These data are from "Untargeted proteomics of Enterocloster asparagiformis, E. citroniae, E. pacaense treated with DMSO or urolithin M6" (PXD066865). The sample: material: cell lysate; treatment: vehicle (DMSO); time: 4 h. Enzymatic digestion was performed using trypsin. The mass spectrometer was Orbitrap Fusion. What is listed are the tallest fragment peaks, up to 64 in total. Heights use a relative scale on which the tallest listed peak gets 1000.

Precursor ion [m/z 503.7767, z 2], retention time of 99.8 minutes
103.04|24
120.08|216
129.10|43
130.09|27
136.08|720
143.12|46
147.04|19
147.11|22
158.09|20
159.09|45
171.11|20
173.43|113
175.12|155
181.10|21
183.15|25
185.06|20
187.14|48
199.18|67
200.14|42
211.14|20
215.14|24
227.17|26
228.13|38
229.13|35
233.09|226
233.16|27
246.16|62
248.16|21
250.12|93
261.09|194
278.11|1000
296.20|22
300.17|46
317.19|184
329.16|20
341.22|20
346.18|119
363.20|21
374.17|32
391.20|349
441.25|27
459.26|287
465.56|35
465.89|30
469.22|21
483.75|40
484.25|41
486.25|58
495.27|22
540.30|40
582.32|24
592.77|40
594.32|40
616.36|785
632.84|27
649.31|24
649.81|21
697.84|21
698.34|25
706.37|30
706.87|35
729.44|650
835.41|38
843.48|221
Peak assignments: y1+ +R = 175.12, y2+ +A = 246.16, y3+ +A = 317.19, y5+ +IW = 616.36, y6+ +L = 729.44, y7+ +N = 843.48, b2+ +YN = 278.11, b3+ +L = 391.20, y1-NH3+ = 158.09, y2-NH3+ = 229.13, y3-NH3+ = 300.17, y4-NH3+ = 486.25, b2-NH3+ = 261.09, b3-NH3+ = 374.17, a2+ = 250.12, a3+ = 363.20, parent-NH3++ = 495.27, LI-CO internal = 199.18, NL-CO internal = 200.14, LI internal = 227.17, NL internal = 228.13, WAA internal = 329.16, NLI internal = 341.22, imm Y = 136.08, imm W = 159.09
Putative peptide: YNLIWAAR - secure, 99%
Mods: none | Monoisotopic mass: 1005.5396 Da | Matched intensity: 72% | Source protein: Glycosyl hydrolase family 65 central catalytic domain protein (CLOSTASPAR_01595, C0CX74) | Protein positions: 509-516 | Organism: [Clostridium] asparagiforme | Observed mass: 1005.539 Da